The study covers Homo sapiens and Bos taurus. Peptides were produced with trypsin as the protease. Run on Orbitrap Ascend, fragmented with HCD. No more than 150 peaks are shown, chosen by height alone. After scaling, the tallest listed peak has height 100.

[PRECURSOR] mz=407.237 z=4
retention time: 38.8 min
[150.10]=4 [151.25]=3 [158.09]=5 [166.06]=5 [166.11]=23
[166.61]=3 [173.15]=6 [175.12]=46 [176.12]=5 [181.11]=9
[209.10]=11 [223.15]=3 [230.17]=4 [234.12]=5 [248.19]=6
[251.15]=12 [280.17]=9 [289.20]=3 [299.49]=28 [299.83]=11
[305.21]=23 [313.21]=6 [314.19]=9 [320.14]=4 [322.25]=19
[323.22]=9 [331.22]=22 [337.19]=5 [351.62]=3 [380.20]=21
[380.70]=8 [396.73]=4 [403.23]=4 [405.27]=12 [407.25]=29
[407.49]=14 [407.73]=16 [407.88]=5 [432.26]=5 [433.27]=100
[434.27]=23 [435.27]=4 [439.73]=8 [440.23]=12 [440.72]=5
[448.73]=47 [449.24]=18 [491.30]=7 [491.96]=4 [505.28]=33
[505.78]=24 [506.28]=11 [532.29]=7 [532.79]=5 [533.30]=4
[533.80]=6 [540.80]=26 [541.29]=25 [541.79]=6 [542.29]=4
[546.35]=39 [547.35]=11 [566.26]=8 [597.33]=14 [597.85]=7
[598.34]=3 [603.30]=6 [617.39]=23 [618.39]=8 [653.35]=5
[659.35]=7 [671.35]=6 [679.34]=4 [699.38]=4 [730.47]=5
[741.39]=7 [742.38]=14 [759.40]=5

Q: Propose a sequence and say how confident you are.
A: [+304.2071]-QIALHAELDRR
Assignment confidence: 99%
Close rivals: -

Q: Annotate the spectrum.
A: 433.27 b_1; 448.73 y_7 2+; 175.12 y_1; 546.35 b_2; 505.28 y_8 2+; 299.49 y_7 3+; 540.80 y_9 2+; 617.39 b_3; 166.11 y_2 2+; 305.21 intact tag; 434.27 b_1 13C; 331.22 y_2; 380.20 y_6 2+; 449.24 y_7 2+ 13C; 597.33 y_10 2+; 742.38 y_6-NH3; 405.27 a_1; 440.23 y_7-NH3 2+; 209.10 int HA; 299.83 y_7 3+ 13C; 181.11 int HA-CO; 280.17 y_4 2+; 314.19 y_2-NH3; 380.70 y_6 2+ 13C; 618.39 b_3 13C; 439.73 y_7-H2O 2+; 532.29 y_9-NH3 2+; 741.39 y_6-H2O; 313.21 y_2-H2O; 730.47 b_4; 158.09 y_1-NH3; 176.12 y_1 13C; 532.79 y_9-NH3 2+ 13C; 759.40 y_6; 337.19 y_8 3+; 435.27 int IALH; 166.61 y_2 2+ 13C

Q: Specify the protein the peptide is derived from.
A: DCC-interacting protein 13-alpha (APPL1, Q9UKG1, Homo sapiens), residues 624 to 634 (other genes whose proteins hold it: 1).